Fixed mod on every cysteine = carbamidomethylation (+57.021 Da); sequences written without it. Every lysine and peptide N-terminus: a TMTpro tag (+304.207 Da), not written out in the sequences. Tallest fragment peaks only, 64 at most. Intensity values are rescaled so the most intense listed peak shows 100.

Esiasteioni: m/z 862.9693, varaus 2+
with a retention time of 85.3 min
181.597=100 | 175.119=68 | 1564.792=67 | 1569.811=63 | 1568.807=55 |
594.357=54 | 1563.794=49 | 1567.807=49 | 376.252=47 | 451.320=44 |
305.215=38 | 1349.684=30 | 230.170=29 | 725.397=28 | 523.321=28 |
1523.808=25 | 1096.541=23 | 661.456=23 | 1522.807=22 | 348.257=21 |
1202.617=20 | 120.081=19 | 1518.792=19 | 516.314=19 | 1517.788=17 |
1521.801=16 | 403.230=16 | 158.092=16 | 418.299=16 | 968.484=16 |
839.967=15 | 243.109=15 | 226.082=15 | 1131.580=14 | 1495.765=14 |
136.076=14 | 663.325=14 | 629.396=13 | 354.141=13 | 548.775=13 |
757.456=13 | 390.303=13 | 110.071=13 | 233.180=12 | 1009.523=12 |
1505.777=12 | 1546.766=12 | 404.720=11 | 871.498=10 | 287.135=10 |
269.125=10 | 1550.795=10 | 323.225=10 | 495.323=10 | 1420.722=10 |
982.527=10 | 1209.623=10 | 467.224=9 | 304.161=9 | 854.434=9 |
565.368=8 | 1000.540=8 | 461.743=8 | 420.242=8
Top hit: AFAMT[+27.9949]NQILVER
Chance of being right: 90%
PTMs: formylation on T5
Calculated monoisotopic mass: 1723.9252 Da
Mass error: -0.7 ppm
Explained intensity: 39%
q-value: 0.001
From protein: Carbamoyl-phosphate synthase [ammonia], mitochondrial (Cps1, Q8C196)
Location: 613-624
Taxon: Mus musculus
Precursor neutral mass: 1723.924 Da
Marked peaks: 120.081 -> immonium F, 158.092 -> y1-NH3, 175.119 -> y1, 287.135 -> y2-NH3, 304.161 -> y2, 305.215 -> tag ion, 348.257 -> a1, 376.252 -> b1, 403.230 -> y3, 495.323 -> a2, 516.314 -> y4, 523.321 -> b2, 594.357 -> b3, 629.396 -> y5, 725.397 -> b4, 757.456 -> y6, 854.434 -> b5, 871.498 -> y7, 968.484 -> b6, 982.527 -> y8-H2O, 1000.540 -> y8, 1096.541 -> b7, 1131.580 -> y9, 1202.617 -> y10, 1209.623 -> b8, 1349.684 -> y11

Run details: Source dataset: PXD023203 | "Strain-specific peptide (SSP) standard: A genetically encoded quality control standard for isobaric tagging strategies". The analysed material came from Mus musculus. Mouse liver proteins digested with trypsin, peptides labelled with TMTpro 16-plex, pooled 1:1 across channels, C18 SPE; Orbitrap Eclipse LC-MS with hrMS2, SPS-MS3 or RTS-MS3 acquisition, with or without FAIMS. The proteins were cleaved with trypsin. Acquisition: HCD on Orbitrap Eclipse.